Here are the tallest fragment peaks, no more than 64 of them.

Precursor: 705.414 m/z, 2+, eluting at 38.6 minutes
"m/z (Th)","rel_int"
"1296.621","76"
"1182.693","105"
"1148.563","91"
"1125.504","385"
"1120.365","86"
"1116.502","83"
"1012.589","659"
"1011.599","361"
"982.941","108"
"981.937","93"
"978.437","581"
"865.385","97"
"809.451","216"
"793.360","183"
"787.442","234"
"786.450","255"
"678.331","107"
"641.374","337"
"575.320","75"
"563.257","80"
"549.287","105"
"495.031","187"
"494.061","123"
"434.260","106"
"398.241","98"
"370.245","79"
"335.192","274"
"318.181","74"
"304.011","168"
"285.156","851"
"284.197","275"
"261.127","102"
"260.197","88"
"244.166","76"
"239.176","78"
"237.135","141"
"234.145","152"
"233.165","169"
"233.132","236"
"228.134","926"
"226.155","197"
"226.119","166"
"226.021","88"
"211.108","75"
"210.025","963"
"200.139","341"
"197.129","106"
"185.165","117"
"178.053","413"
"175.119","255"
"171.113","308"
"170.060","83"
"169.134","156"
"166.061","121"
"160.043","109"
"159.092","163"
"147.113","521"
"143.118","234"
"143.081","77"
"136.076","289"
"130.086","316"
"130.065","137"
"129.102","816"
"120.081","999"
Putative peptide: NLGIPKPFGPQ[+0.9840]IK [leaning]
Precursor neutral mass: 1408.813 Da
Peak labels:
120.081 immonium F
129.102 y1-H2O
130.086 y1-NH3
147.113 y1
200.139 a2
211.108 b2-NH3
228.134 b2
260.197 y2
284.197 LGI internal
285.156 b3
370.245 a4
398.241 b4
434.260 b8^2+
787.442 y7
1012.589 y9
1182.693 y11

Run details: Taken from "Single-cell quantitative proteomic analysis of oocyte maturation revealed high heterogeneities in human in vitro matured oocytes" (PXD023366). The sample was sourced from Homo sapiens. Sample details: material: oocyte (single cell); time: germinal vesicle stage; treatment: none (immature). Protein digestion was performed with trypsin. Measured on Q Exactive HF (HCD).